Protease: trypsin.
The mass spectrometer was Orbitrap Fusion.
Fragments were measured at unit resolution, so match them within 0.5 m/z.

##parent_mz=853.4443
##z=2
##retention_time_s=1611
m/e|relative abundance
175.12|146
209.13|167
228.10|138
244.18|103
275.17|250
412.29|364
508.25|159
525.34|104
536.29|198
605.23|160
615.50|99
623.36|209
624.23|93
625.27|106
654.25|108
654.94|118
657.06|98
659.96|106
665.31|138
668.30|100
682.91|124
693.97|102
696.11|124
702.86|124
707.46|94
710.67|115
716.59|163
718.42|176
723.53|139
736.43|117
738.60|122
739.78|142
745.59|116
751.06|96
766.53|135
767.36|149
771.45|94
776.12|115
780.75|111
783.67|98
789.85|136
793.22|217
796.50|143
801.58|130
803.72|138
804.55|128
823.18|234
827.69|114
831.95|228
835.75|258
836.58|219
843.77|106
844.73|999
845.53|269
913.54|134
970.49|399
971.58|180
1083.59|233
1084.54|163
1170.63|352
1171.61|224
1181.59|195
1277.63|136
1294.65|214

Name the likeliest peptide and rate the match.
* NLNGHSIGPYQIHAGK, probability 99%

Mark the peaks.
b2 (228.10), y3 (275.17), y4 (412.29), a5 or y5-17 (508.25), y5 (525.34), b5 (536.29), b6-18 (605.23), b6 (623.36), b6 isotope (624.23), y13(2+) (682.91), b7-18 (718.42), b7 (736.43), y15(2+) (796.50), precursor-18(2+) (844.73), y8 (913.54), y9 (970.49), y9 isotope (971.58), y10 (1083.59), y10 isotope (1084.54), y11 (1170.63), y11 isotope (1171.61), b11 (1181.59), b12-17 (1277.63), b12 (1294.65)

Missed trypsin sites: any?
Count: 0.

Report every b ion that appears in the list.
b2, b5, b6, b7, b11 and b12.